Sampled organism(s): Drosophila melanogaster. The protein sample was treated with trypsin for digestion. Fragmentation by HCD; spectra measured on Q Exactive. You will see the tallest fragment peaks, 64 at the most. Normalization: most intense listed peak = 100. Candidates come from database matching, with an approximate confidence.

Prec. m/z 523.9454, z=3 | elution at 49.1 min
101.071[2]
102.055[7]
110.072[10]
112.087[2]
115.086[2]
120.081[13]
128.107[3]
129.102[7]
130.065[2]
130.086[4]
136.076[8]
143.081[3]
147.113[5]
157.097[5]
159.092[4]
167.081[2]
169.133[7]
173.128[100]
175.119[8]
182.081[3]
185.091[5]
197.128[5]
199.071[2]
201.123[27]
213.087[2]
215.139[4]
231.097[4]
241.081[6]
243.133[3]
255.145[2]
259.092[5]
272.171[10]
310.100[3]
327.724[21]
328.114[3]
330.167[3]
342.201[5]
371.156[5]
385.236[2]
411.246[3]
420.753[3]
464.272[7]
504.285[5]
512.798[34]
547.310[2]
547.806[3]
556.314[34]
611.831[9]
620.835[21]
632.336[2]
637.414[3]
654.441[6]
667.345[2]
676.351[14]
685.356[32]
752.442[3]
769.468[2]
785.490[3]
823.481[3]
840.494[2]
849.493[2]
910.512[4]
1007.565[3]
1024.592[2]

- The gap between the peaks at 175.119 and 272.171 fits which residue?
  The gap comes to 97.052. The residue that fits is proline (P), residue mass 97.053.

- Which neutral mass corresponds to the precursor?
  A neutral mass of 1568.814 Da follows from (m/z − 1.00728) × 3.

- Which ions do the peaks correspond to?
  Imm-E = 102.055 | Imm-R-17 = 112.087 | internal SP-28 = 157.097 | internal SP-18 = 167.081 | a2 = 173.128 | y1 = 175.119 | internal SP = 185.091 | b2 = 201.123 | internal LE-28 = 215.139 | internal EE-28 = 231.097 | internal EE-18 = 241.081 | internal LE = 243.133 | y2-17 = 255.145 | internal EE = 259.092 | y2 = 272.171 | y5(2+) = 327.724 | b3 = 330.167 | internal DLL = 342.201 | internal PSAD = 371.156 | y6(2+) = 385.236 | y3-17 = 411.246 | y7(2+) = 420.753 | y8(2+) = 464.272 | y9-17(2+) = 504.285 | y9(2+) = 512.798 | y10-18(2+) = 547.310 | y10-17(2+) = 547.806 | y10(2+) = 556.314 | y11-18(2+) = 611.831 | y11(2+) = 620.835 | y5-17 = 637.414 | y5 = 654.441 | y12-18(2+) = 676.351 | y12(2+) = 685.356 | y6-17 = 752.442 | y6 = 769.468 | y7-17 = 823.481 | y8-17 = 910.512 | y9-17 = 1007.565 | y9 = 1024.592

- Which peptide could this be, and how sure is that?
  - SLEESPSADLLRPR (confidence 0.99)

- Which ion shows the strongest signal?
  The annotation at m/z 173.128 is a2, which stands for the first 2 residues (SL), charge 1+, minus CO.